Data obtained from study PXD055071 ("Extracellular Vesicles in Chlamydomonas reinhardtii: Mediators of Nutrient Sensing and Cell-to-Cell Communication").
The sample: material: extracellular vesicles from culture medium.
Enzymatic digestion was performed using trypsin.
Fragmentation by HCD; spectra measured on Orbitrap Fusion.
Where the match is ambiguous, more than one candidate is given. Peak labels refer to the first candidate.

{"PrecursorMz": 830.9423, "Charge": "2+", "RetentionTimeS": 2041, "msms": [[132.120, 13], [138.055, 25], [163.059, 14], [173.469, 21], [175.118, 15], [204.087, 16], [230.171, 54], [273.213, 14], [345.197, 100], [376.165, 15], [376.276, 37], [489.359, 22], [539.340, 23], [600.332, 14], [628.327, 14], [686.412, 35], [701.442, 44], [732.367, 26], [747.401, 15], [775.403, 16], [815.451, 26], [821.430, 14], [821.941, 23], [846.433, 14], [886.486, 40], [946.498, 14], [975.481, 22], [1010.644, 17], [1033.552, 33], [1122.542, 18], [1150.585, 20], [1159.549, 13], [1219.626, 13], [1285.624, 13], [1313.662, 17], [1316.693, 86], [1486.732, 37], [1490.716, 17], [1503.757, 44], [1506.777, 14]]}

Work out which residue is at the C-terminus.
That is lysine (K).

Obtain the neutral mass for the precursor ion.
1659.870 Da. Working: subtract the proton mass 1.00728 from the m/z, then multiply by 2.

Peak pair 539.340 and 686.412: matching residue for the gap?
The residue mass of phenylalanine (F) is 147.068, which matches the gap of 147.072.

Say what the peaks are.
376.276,y1
539.340,y2
686.412,y3
815.451,y4
886.486,y5
1033.552,y6
1219.626,y7
1316.693,y8
345.197,b1
628.327,b3
775.403,b4
846.433,b5
975.481,b6
1122.542,b7
1285.624,b8
600.332,a3
747.401,a4
821.941,precursor-H2O 2+
230.171,tag ion

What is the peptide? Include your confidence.
[TMT6plex]-DPWFAEFYK[TMT6plex]
Posterior probability: 0.99

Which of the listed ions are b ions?
b1, b3, b4, b5, b6, b7 and b8.